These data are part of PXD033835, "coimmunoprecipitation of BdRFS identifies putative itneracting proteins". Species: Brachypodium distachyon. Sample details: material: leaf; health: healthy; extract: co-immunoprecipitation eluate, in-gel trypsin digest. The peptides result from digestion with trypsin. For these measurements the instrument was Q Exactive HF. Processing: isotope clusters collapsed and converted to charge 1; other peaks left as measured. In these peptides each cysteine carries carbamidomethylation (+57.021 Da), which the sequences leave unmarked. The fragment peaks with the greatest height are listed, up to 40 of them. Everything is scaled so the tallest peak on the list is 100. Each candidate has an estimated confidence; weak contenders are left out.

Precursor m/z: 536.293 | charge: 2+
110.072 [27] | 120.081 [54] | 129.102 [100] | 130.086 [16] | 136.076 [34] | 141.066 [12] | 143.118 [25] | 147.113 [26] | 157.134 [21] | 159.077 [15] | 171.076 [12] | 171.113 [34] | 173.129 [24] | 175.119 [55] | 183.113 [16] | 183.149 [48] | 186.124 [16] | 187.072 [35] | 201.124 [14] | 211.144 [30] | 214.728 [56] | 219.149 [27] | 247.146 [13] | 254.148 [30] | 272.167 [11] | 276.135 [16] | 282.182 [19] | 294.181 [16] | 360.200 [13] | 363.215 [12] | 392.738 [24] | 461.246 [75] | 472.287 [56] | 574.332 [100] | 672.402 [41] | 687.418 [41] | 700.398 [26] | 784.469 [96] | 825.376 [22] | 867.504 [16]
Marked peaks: 175.119 y1, 360.200 y3, 461.246 y4, 574.332 y5, 687.418 y6, 784.469 y7, 392.738 y7^2+, 187.072 b2, 867.504 y8-18, 159.077 a2
Rank 1: ADTPLLTGQR (0.99)
Chemical formula: C45H78N14O16 | Calculated mass: 1070.5720 Da | Backbone bonds with an ion: 7 of 9 | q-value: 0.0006 | Specificity: one end was not made by the enzyme